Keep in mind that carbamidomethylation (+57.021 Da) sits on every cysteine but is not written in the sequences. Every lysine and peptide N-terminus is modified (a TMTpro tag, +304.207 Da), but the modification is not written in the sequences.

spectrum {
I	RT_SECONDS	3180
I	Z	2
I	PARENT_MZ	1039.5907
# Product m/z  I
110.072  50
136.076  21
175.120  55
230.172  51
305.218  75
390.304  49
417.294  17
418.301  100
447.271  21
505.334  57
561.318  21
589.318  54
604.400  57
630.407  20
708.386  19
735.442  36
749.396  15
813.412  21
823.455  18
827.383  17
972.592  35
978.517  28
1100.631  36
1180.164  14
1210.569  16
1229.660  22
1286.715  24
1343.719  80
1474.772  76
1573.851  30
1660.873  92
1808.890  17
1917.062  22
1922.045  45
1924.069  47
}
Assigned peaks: 175.120 (y1), 305.218 (cleaved tag), 390.304 (a1), 418.301 (b1), 505.334 (b2), 604.400 (b3), 735.442 (b4), 972.592 (y10), 978.517 (b7), 1100.631 (y11), 1229.660 (y12), 1286.715 (y13), 1343.719 (y14), 1474.772 (y15), 1573.851 (y16), 1660.873 (y17)
Top candidate: ISVMGGEQAATVLATVAR (confidence 0.99)
PTMs: only the fixed ones
Formula: C83[13C]7H157N23[15N]2O28S
Theoretical neutral mass: 2077.1526 Da
Precursor mass error: +6.8 ppm
Matched intensity: 63%
Bond coverage: 9 of 17
From protein: Methylcrotonoyl-CoA carboxylase beta chain, mitochondrial (Mccc2, Q3ULD5)
Residues: 470-487
Protein's organism: Mus musculus
Order not shown by the fragments: A9-A17

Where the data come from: The sample was obtained from Mus musculus. Sample conditions: material: medial prefrontal cortex. Enzyme: trypsin. The mass spectrometer was Orbitrap Fusion Lumos.